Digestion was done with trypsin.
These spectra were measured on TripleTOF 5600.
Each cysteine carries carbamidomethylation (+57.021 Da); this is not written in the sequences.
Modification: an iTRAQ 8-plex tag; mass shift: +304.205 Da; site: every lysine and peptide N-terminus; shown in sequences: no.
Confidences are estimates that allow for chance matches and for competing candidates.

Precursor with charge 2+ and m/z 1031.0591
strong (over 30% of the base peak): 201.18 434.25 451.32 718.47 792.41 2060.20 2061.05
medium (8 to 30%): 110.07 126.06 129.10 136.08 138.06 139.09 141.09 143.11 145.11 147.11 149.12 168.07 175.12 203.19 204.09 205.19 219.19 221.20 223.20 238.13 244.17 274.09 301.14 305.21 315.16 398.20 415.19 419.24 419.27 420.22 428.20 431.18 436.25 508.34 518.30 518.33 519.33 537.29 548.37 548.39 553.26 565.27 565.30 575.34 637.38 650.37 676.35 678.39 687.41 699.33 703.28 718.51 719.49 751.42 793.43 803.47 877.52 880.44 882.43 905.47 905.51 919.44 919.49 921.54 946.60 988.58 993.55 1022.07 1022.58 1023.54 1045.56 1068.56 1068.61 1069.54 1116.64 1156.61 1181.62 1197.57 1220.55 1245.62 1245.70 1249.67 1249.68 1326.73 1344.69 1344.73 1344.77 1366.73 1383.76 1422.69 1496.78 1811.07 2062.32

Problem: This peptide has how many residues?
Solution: 12 amino acid residues.

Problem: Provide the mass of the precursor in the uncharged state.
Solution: First m/z − 1.00728, then × 2: 2060.104 Da.

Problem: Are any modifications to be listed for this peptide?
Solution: No modifications to list.

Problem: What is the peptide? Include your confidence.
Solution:
* EMLNLYIENEGK | confident

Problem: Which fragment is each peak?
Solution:
Y immonium 136.08
b1 434.25
y1 451.32
y2 508.34
a2 537.29
b2 565.30
y3 637.38
y4 751.42
b4 792.41
b5 905.51
y6 993.55
p-H2O^2 1022.07
b6 1068.56
y7 1156.61
y9-NH3 1366.73
y9 1383.76

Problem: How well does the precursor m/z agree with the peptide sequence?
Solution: A theoretical m/z of 1031.0610 puts the error at -1.8 ppm.

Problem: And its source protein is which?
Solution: Heat shock 70 kDa protein 4 (HSPA4, A0ABI7ZTF3), residues 610 to 621.

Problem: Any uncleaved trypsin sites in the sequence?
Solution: No, none.

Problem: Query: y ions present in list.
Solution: y1, y2, y3, y4, y6, y7 and y9.